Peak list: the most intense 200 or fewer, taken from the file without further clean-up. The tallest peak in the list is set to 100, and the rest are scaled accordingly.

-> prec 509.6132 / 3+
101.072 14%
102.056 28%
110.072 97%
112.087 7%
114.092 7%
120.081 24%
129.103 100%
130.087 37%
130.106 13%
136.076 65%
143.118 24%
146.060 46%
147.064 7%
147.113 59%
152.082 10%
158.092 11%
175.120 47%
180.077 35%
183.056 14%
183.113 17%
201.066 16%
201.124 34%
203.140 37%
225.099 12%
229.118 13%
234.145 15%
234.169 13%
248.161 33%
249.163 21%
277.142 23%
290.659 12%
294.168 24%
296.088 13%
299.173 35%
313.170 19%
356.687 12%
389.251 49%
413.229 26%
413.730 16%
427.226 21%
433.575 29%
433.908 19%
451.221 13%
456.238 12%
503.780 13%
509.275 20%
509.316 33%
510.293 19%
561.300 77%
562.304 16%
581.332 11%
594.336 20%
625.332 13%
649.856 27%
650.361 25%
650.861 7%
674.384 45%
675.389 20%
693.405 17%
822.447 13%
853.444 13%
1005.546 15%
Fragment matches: imm(H) at 110.072 | imm(R-NH3) at 112.087 | y1-NH3 at 158.092 | y1 at 175.120 | a2 at 201.124 | b2 at 229.118 | y3 at 389.251 | b7++ at 427.226 | y11+++ at 433.575 | y11+++ isotope at 433.908 | y5 at 561.300 | y5 isotope at 562.304 | y10++ at 581.332 | y11++ at 649.856 | y11++ isotope at 650.361 | y11++ 2nd isotope at 650.861 | y6 at 674.384 | y6 isotope at 675.389 | b7 at 853.444 | y9 at 1005.546
Ranked matches:
  LDHRPPHIGDTLR | 99%
Chemical formula: C66H107N23O19
Monoisotopic mass: 1525.8114 Da
Cleavages seen: 7 of 12
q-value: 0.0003
Order not shown by the fragments: L1-D2, P5-H7, G9-D10, T11-L12

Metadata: The origin of the sample is Equus caballus. Experimental condition: material: synovial fluid; extract: ProteoMiner depleted. The digestion used trypsin. The instrument in this experiment was Q Exactive.